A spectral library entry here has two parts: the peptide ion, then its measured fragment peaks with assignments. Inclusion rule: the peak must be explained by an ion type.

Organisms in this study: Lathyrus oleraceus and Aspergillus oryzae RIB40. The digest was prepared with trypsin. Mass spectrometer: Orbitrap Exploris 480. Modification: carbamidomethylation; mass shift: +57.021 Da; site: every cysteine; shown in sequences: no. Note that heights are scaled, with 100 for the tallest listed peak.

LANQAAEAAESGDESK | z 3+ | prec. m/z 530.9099
[
129.103 (14) y_1-H2O+
143.082 (8) internal-AA
147.113 (18) y_1+
157.133 (13) a_2+
173.093 (24) y_3-H2O++
185.129 (6) b_2+
201.087 (35) internal-AE
217.082 (11) internal-ES
227.068 (8) internal-DE-H2O
234.145 (34) y_2+
243.109 (14) internal-NQ
245.080 (6) internal-DE
272.126 (13) internal-AAE
314.146 (16) internal-ANQ
345.181 (10) y_3-H2O+
363.188 (17) y_3+
427.233 (15) b_4+
478.216 (13) y_4+
498.271 (22) b_5+
535.233 (36) y_5+
552.279 (8) b_6-NH3+
569.307 (21) b_6+
622.268 (100) y_6+
681.331 (16) b_7-NH3+
698.349 (34) b_7+
733.299 (34) y_7-H2O+
751.310 (58) y_7+
769.386 (15) b_8+
804.349 (7) y_8-H2O+
822.346 (35) y_8+
893.395 (19) y_9+
1004.425 (9) y_10-H2O+
]
Conf.: 99%

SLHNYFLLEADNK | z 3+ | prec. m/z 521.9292
[
120.081 (100) immonium F
129.102 (45) y_1-H2O+
130.088 (10) y_1-NH3+
136.076 (27) immonium Y
147.114 (23) y_1+
244.131 (8) y_2-NH3+
261.155 (34) y_2+
345.174 (11) y_6++
376.183 (9) y_3+
381.681 (92) b_6++
424.221 (11) internal-YFL
447.223 (23) y_4+
452.225 (6) b_4+
558.263 (11) y_5-H2O+
576.260 (36) y_5+
587.297 (10) a_5+
615.292 (28) b_5+
689.353 (40) y_6+
745.338 (8) b_6-NH3+
762.357 (81) b_6+
802.427 (11) y_7+
875.446 (21) b_7+
]
Conf.: 99%